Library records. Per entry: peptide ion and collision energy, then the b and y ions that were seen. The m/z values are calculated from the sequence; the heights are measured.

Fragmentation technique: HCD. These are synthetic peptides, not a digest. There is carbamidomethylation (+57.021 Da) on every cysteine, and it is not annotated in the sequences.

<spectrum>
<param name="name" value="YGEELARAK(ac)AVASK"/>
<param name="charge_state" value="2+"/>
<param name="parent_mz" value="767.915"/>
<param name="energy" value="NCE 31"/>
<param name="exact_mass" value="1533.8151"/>
<mz>147.113 221.092 234.145 305.182 350.135 404.250 475.287 479.177 530.775 566.293 593.351 615.828 657.872 686.383 716.430 819.400 890.437 943.568 1060.542 1131.579 1230.648 1301.685 1388.717</mz>
<intensity>0.53 0.23 1.00 0.84 0.08 0.24 0.21 0.09 0.45 0.54 0.23 0.12 0.12 0.30 0.08 0.10 0.11 0.12 0.41 0.78 0.85 1.00 0.30</intensity>
<assignment>"y1" "b2" "y2" "y3" "b3" "y4" "y5" "b4" "b9++" "b10++" "y11++" "b11++" "y12++" "y13++" "y7" "b7" "b8" "y9" "b9" "b10" "b11" "b12" "b13"</assignment>
</spectrum>

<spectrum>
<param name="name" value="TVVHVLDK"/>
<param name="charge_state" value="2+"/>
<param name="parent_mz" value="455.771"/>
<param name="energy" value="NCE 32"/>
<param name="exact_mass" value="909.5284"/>
<mz>147.113 201.123 262.140 300.192 306.179 355.713 375.224 405.248 437.251 474.292 536.319 611.351 649.403 710.420 764.430 809.488</mz>
<intensity>0.32 1.00 0.29 0.04 0.42 0.56 0.31 0.14 0.17 0.41 0.11 0.43 0.02 0.70 0.04 0.04</intensity>
<assignment>"y1" "b2" "y2" "b3" "y5++" "y6++" "y3" "y7++" "b4" "y4" "b5" "y5" "b6" "y6" "b7" "y7"</assignment>
</spectrum>

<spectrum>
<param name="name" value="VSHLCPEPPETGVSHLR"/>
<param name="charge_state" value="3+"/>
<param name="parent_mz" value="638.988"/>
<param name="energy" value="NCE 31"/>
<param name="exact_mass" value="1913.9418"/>
<mz>175.119 324.167 334.696 347.671 385.219 412.192 425.262 437.251 460.718 498.267 512.294 546.793 597.281 611.362 668.384 739.856 769.432 814.380 823.377 898.474 995.527 1092.580</mz>
<intensity>0.09 0.31 0.03 0.04 0.03 0.12 0.03 0.17 0.11 0.25 0.17 1.00 0.45 0.04 0.22 0.03 0.45 0.03 0.54 0.21 0.57 0.23</intensity>
<assignment>"y1" "b3" "y6++" "b6++" "y7++" "b7++" "y3" "b4" "b8++" "y9++" "y4" "y10++" "b5" "y5" "y6" "y13++" "y7" "b15++" "b7" "y8" "y9" "y10"</assignment>
</spectrum>

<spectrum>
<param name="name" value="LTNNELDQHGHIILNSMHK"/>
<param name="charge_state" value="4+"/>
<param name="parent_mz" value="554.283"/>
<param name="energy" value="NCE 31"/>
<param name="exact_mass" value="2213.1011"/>
<mz>147.113 215.139 284.172 329.182 365.189 415.212 421.731 443.225 478.273 502.244 546.803 548.288 572.267 575.313 591.302 616.287 629.316 630.292 643.843 667.330 685.352 686.834 701.013 707.872 729.371 743.376 765.386 800.378 821.928 842.455 886.449 900.455 928.437 943.471 955.539 1000.492 1092.598 1149.620</mz>
<intensity>0.36 0.64 0.39 0.03 0.09 0.09 0.06 0.09 0.06 0.18 0.06 0.15 0.12 0.18 0.06 0.82 0.18 0.64 0.30 0.39 0.03 0.27 0.27 0.15 1.00 0.06 0.64 0.06 0.76 0.48 0.39 0.03 0.03 0.36 0.12 0.06 0.06 0.09</intensity>
<assignment>"y1" "b2" "y2" "b3" "y6++" "y3" "y7++" "b4" "y8++" "y4" "y9++" "y14+++" "b5" "y10++" "y15+++" "y5" "y16+++" "b11++" "y11++" "y17+++" "b6" "b12++" "y18+++" "y12++" "y6" "b13++" "y13++" "b7" "y14++" "y7" "y15++" "b16++" "b8" "y16++" "y8" "y17++" "y9" "y10"</assignment>
</spectrum>

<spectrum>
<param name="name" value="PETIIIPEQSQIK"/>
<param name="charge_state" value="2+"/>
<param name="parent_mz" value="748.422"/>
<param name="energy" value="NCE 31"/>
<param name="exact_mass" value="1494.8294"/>
<mz>147.113 227.103 260.197 328.150 388.255 415.224 441.234 475.287 554.318 603.346 667.403 732.389 829.441 942.525 1055.609 1168.694 1269.741</mz>
<intensity>0.16 0.40 0.04 0.48 0.03 0.02 0.38 0.07 0.27 0.07 0.07 0.03 1.00 0.46 0.36 0.08 0.12</intensity>
<assignment>"y1" "b2" "y2" "b3" "y3" "y7++" "b4" "y4" "b5" "y5" "b6" "y6" "y7" "y8" "y9" "y10" "y11"</assignment>
</spectrum>

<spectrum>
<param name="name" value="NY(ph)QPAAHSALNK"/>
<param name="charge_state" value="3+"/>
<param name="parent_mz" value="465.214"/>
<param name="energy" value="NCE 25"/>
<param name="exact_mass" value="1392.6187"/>
<mz>147.113 261.156 335.188 358.080 370.706 406.225 454.751 486.138 532.309 640.295 669.368 740.405 811.442 908.495</mz>
<intensity>0.14 0.05 0.08 0.23 0.07 0.06 1.00 0.07 0.15 0.33 0.07 0.07 0.06 0.21</intensity>
<assignment>"y1" "y2" "y6++" "b2" "y7++" "y8++" "y9++" "b3" "y5" "y11++" "y6" "y7" "y8" "y9"</assignment>
</spectrum>

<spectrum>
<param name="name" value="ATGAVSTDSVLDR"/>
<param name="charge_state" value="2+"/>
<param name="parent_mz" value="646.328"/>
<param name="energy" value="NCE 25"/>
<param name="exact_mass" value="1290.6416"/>
<mz>173.092 175.119 230.114 290.146 301.151 400.219 403.230 446.722 487.251 496.256 502.298 560.286 588.299 589.330 610.810 703.326 704.357 805.405 892.437 991.505 1062.543 1119.564</mz>
<intensity>0.11 0.04 0.11 0.05 0.41 0.29 0.07 0.01 0.05 0.05 0.04 0.07 0.01 0.09 0.07 0.02 0.14 0.22 1.00 0.39 0.04 0.17</intensity>
<assignment>"b2" "y1" "b3" "y2" "b4" "b5" "y3" "y8++" "b6" "y9++" "y4" "y11++" "b7" "y5" "y12++" "b8" "y6" "y7" "y8" "y9" "y10" "y11"</assignment>
</spectrum>

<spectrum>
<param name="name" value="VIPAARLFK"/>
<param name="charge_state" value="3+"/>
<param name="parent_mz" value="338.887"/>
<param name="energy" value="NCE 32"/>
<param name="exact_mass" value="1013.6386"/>
<mz>147.113 213.160 294.181 353.224 401.750 407.265 563.366 634.404 705.441 802.493</mz>
<intensity>0.17 0.08 0.08 0.09 0.19 0.04 0.03 0.35 1.00 0.03</intensity>
<assignment>"y1" "b2" "y2" "y6++" "y7++" "y3" "y4" "y5" "y6" "y7"</assignment>
</spectrum>